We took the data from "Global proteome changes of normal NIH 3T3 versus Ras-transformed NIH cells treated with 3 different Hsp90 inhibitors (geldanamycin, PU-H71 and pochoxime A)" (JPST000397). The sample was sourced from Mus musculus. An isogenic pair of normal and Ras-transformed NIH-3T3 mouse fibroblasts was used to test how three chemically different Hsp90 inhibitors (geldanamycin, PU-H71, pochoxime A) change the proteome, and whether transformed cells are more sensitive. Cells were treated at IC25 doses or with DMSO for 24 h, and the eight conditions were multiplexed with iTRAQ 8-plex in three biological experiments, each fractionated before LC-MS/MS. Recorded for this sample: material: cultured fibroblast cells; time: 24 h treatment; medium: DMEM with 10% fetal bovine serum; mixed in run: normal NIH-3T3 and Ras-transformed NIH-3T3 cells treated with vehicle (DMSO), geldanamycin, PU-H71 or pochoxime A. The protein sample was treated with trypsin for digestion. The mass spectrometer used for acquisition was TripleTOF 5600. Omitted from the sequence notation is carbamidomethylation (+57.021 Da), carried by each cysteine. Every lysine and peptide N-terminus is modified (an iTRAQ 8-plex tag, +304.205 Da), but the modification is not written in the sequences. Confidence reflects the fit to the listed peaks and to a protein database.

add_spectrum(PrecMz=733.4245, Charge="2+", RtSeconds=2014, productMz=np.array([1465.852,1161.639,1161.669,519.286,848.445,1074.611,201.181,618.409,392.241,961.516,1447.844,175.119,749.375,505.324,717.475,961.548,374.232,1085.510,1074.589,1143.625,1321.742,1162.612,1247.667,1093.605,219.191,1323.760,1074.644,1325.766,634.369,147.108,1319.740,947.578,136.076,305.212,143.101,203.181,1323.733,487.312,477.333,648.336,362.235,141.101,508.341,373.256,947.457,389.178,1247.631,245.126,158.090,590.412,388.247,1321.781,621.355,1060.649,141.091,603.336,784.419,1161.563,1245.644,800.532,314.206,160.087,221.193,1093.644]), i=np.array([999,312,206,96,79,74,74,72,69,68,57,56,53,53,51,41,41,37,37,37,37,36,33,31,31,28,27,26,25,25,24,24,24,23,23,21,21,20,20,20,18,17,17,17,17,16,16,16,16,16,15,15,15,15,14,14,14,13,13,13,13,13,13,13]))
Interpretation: SLLVTELGSSR
Certainty: 0.99
PTMs: only the fixed ones
Theoretical neutral mass: 1464.8455 Da
Bonds covered: 8 of 10
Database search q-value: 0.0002
Protein match: Inositol monophosphatase 1 (Impa1, O55023)
Neutral mass: 1464.834 Da
What each peak is: y1+ 175.12, y5+ 519.29, y6+ 648.34, y7+ 749.38, y8+ 848.45, y9+ 961.52, y10+ 1074.61, b1+ 392.24, b2+ 505.32, b3+ 618.41, b4+ 717.48, b6+ 947.58, b7+ 1060.65, y1-NH3+ 158.09, y2-NH3+ 245.13, y4-NH3+ 389.18, b2-H2O+ 487.31, a2+ 477.33, a3+ 590.41, precursor+ 1465.85, int LVT 314.21, whole tag 305.21